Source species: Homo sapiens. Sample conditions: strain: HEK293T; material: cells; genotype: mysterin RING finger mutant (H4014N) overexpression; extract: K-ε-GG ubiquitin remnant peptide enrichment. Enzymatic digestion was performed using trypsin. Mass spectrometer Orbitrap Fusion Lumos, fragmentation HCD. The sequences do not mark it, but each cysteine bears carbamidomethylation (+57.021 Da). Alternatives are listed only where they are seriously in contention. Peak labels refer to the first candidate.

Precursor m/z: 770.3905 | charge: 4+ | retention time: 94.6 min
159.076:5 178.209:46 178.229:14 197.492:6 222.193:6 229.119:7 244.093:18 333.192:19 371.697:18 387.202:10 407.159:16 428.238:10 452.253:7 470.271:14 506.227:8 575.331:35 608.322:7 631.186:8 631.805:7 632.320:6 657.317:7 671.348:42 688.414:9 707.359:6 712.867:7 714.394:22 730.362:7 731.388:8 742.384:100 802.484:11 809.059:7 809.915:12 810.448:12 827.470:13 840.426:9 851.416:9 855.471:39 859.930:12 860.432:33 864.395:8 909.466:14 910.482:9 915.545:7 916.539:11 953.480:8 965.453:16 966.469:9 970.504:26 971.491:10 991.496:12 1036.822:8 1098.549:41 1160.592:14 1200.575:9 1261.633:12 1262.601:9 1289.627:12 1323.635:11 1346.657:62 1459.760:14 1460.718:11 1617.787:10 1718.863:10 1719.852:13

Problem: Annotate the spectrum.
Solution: 333.192 [y2 +WK], 575.331 [y3 +K[GG]], 688.414 [y4 +I], 916.539 [y6 +DL], 1160.592 [y8 +DE], 1289.627 [y9 +E], 1346.657 [y10 +G], 1459.760 [y11 +I], 730.362 [y11^2], 1617.787 [y13 +GT], 1718.863 [y14 +T], 859.930 [y14^2], 909.466 [y15^2 +V], 470.271 [b4], 671.348 [b6 +SN], 742.384 [b7 +A], 371.697 [b7^2], 855.471 [b8 +I], 428.238 [b8^2], 970.504 [b9 +D], 1098.549 [b10 +Q], 1261.633 [b11 +Y], 851.416 [y14-NH3^2], 452.253 [b4-H2O], 953.480 [b9-NH3], 714.394 [a7], 827.470 [a8], 159.076 [int TG], 229.119 [int ID], 244.093 [int DQ], 407.159 [int DQY], 506.227 [int DQYV], 1719.852 [y14 13C]

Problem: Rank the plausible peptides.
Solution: RAEISNAIDQYVTGTIGEDEDLIK[GG]WK
Match confidence: almost certain
Also possible: none in contention

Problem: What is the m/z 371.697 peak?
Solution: m/z: 371.697 | Ion: b7^2 | Description: the first 7 residues (RAEISNA), charge 2+

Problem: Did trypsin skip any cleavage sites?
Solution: Cleavage did not occur after R1; the total is 1.

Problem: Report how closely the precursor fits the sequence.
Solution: The mass error is +0.8 ppm, as the calculated m/z is 770.3899.

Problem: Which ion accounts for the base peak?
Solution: The signal at m/z 742.384 is annotated b7: the first 7 residues (RAEISNA), charge 1+.